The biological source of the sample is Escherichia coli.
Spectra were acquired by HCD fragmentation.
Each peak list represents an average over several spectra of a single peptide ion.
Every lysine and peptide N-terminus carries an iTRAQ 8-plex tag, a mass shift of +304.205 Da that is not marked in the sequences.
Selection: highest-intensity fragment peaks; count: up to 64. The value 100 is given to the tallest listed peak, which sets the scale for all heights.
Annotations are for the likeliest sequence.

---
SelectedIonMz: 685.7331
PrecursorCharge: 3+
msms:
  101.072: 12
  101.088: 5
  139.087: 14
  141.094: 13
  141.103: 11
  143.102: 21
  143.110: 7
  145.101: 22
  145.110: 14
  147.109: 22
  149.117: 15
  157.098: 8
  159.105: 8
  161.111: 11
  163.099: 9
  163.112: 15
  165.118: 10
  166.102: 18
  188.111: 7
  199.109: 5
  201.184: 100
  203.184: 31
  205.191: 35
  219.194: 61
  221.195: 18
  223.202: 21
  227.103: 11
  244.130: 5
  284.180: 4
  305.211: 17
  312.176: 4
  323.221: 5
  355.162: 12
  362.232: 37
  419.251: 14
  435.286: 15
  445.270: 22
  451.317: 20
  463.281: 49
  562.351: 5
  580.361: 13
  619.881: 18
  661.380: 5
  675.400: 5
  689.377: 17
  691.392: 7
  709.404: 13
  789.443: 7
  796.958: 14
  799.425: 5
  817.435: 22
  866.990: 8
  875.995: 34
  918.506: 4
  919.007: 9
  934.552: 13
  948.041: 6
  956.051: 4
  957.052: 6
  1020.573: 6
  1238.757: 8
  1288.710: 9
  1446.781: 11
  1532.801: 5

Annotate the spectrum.
463.28 is b2; 362.23 is b1; 817.44 is b5; 445.27 is b2-H2O; 451.32 is y1; 619.88 is y5++; 689.38 is b4; 305.21 is whole tag; 435.29 is a2; 796.96 is y8++; 709.40 is y3; 580.36 is y2; 355.16 is int. PEQ; 101.07 is Imm-Q; 1238.76 is y5; 789.44 is a5; 691.39 is y3-H2O; 675.40 is y6-NH3++; 661.38 is a4; 799.43 is b5-H2O; 562.35 is y2-H2O

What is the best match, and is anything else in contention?
GTPEQPKEEK
Confidence: 0.99

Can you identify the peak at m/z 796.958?
Ion: y8++. m/z: 796.958. Corresponds to the last 8 residues (PEQPKEEK), charge 2+.

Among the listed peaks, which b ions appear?
b1, b2, b4 and b5.

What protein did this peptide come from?
Small heat shock protein IbpB (ibpB, P0C058), residues 72 to 81.

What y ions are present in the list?
y1, y2, y3, y5 and y8.